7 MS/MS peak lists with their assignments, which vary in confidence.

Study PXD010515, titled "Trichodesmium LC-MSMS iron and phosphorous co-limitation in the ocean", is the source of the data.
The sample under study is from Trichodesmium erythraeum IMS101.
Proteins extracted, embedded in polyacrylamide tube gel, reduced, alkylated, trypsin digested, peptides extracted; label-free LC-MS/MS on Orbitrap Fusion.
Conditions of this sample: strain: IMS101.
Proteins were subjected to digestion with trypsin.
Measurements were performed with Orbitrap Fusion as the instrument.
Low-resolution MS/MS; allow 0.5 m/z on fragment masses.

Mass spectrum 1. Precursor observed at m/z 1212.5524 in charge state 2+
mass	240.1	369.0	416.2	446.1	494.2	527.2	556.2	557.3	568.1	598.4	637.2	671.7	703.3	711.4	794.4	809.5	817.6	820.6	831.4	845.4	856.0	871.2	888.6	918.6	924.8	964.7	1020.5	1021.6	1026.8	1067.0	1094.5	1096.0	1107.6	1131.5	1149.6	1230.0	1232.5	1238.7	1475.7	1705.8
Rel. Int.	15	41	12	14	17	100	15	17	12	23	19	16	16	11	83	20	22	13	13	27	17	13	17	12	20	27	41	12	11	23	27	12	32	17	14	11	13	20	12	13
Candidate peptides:
1) EQEAVYDNYYEPEPVAPPSAR (90%)
Interpreted peaks:
- y(5), 527.2
- y(6), 598.4
- y(8), 794.4
- y(10), 1020.5
- y(11), 1149.6
- y(13), 1475.7
- b(5), 557.3
- y(11)-H2O, 1131.5
- b(2)-H2O, 240.1
- b(3)-H2O, 369.0
- b(6)-NH3, 703.3
- b(9)-H2O, 1094.5
- y(10) 13C, 1021.6

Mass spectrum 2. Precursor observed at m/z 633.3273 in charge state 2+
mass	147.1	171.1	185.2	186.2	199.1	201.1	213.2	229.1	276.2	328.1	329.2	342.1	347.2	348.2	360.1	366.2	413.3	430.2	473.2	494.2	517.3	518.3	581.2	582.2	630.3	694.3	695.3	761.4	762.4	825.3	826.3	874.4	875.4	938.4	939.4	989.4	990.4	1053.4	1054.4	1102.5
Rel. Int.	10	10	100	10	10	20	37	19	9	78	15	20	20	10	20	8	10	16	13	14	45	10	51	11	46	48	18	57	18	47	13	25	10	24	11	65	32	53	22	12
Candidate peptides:
1) VLDLMLSM(+15.99)AEK (99%)
Interpreted peaks:
- y(1), 147.1
- y(2), 276.2
- y(3), 347.2
- y(4), 494.2
- y(5), 581.2
- y(6), 694.3
- y(7), 825.3
- y(8), 938.4
- y(9), 1053.4
- b(2), 213.2
- b(3), 328.1
- a(2), 185.2
- y(7)^2+ or a(4), 413.3
- y(5) 13C, 582.2
- y(6) 13C, 695.3
- y(7) 13C, 826.3
- y(8) 13C, 939.4
- y(9) 13C, 1054.4

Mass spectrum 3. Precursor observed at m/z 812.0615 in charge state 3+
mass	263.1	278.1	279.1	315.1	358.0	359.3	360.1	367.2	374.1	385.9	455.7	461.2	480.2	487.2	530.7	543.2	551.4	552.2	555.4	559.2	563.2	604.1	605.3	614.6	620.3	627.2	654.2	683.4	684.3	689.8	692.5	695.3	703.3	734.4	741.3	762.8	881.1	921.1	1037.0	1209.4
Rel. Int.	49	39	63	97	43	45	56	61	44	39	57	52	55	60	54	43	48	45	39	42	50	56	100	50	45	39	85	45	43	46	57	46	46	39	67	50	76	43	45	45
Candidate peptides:
1) DM(+15.99)SAQALTEYTALLDYVINSLS (60%)
Interpreted peaks:
- b(2), 263.1
- b(6), 620.3
- b(11)^2+, 614.6
- b(14)^2+, 762.8

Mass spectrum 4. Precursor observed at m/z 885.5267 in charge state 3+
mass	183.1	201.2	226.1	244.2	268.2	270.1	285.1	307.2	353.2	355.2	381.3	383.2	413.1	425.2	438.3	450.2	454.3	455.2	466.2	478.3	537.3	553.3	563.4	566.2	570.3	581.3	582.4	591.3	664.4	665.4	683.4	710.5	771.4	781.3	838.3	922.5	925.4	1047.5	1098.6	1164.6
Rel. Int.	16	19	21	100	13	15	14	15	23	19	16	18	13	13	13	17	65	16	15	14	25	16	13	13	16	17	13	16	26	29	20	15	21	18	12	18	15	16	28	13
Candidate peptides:
1) LGLAQTVPIPGLLSLQQNFPIPIPK (90%)
Interpreted peaks:
- y(2), 244.2
- y(4), 454.3
- y(6), 664.4
- y(8), 925.4
- y(10)^2+, 591.3
- b(4), 355.2
- b(7), 683.4
- b(11), 1047.5
- b(12)^2+, 581.3
- b(18)^2+, 922.5
- y(2)-H2O, 226.1
- y(10)-NH3, 1164.6
- b(5)-NH3, 466.2
- b(6)-H2O, 566.2
- b(7)-H2O, 665.4
- y(4) 13C, 455.2

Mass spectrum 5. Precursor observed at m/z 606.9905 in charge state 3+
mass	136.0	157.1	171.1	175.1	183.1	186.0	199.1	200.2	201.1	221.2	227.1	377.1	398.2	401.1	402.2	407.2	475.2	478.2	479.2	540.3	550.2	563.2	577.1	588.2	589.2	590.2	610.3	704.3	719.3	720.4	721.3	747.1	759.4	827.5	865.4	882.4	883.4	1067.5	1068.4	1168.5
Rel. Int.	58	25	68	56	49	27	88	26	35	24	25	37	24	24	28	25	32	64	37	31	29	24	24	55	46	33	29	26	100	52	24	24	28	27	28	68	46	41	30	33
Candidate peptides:
1) VVEPILTGQYLQTSDR (99%)
Interpreted peaks:
- y(1), 175.1
- y(3), 377.1
- y(4), 478.2
- y(6), 719.3
- y(7), 882.4
- y(9), 1067.5
- y(10), 1168.5
- b(2), 199.1
- y(1)-H2O, 157.1
- y(5)-H2O, 588.2
- y(7)-NH3, 865.4
- b(4)-H2O, 407.2
- a(2), 171.1
- immonium Y, 136.0
- y(6) 13C, 720.4
- y(7) 13C, 883.4
- y(9) 13C, 1068.4

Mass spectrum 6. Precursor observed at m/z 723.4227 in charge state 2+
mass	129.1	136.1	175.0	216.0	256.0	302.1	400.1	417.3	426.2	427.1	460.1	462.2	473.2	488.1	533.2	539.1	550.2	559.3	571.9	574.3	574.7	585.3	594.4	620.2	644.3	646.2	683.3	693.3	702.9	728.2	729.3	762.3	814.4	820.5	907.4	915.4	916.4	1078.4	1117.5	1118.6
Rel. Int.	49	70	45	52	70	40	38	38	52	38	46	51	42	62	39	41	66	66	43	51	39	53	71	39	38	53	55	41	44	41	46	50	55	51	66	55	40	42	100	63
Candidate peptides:
1) AAILIGQYQILDK (50%)
2) IMRRTSLGAVSVR (20%)
More than one sequence is compatible with the scan.
Interpreted peaks for the first candidate:
- y(4), 488.1
- y(7), 907.4
- b(3), 256.0
- y(1)-H2O, 129.1
- b(6) or y(9)^2+, 539.1
- immonium Y, 136.1

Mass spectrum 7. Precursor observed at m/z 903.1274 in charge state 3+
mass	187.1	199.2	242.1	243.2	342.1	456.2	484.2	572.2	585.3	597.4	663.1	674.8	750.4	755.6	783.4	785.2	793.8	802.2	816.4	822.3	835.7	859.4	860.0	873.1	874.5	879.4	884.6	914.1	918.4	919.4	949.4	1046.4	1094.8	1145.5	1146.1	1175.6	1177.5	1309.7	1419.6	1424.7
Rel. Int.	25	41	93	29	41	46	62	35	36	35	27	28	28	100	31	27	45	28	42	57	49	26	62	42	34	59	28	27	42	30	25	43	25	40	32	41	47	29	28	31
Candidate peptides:
1) IQLPEDFM(+15.99)ANIEDEKYSALPLVR (90%)
Interpreted peaks:
- y(4), 484.2
- y(5), 597.4
- y(7), 755.6
- y(8), 918.4
- y(9), 1046.4
- y(10), 1175.6
- y(12), 1419.6
- y(15)^2+, 859.4
- y(20)^2+, 1177.5
- y(20)^3+, 785.2
- b(2), 242.1
- b(14)-H2O^2+, 822.3
- y(8) 13C, 919.4